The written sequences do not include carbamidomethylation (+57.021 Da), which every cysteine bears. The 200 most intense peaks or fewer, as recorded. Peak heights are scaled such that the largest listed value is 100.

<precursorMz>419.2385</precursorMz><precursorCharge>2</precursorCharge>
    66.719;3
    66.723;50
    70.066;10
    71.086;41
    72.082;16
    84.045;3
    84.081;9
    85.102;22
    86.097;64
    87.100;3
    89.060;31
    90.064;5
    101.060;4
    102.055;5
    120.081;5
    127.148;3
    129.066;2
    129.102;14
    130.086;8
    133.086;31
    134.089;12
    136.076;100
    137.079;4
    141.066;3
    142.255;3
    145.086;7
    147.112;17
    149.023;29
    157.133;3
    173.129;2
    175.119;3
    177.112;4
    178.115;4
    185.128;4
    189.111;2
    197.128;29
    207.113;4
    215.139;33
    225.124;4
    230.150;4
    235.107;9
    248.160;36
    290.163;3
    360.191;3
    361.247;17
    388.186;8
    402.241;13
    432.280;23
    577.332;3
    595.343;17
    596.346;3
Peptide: ELYALTK
Est. probability: 99%
Modified residues: none
Chemical formula: C39H64N8O12
Error: -2.3 ppm
Share of listed intensity explained: 54%
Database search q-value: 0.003
Species: Caulobacter vibrioides
Labelled peaks: 147.11 is y1; 248.16 is y2; 361.25 is y3; 432.28 is y4; 595.34 is y5; 129.10 is y1-H2O; 130.09 is y1-NH3; 230.15 is y2-H2O; 577.33 is y5-H2O; 225.12 is b2-H2O; 388.19 is b3-H2O; 102.06 is a1; 215.14 is a2; 157.13 is internal AL-CO; 185.13 is internal AL; 207.11 is internal YA-CO; 235.11 is internal YA; 84.05 is immonium E-H2O; 84.08 is immonium K-NH3; 86.10 is immonium L/I; 136.08 is immonium Y; 87.10 is immonium L/I iso1; 137.08 is immonium Y iso1; 596.35 is y5 iso1

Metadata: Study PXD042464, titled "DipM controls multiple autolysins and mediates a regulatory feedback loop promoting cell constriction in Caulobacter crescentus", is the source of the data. The sample was prepared from Caulobacter vibrioides. Sample conditions: strain: NA1000 derivative; material: cells; extract: anti-FLAG co-immunoprecipitation after formaldehyde crosslinking. Proteolysis: trypsin. Setup: Q Exactive Plus, HCD.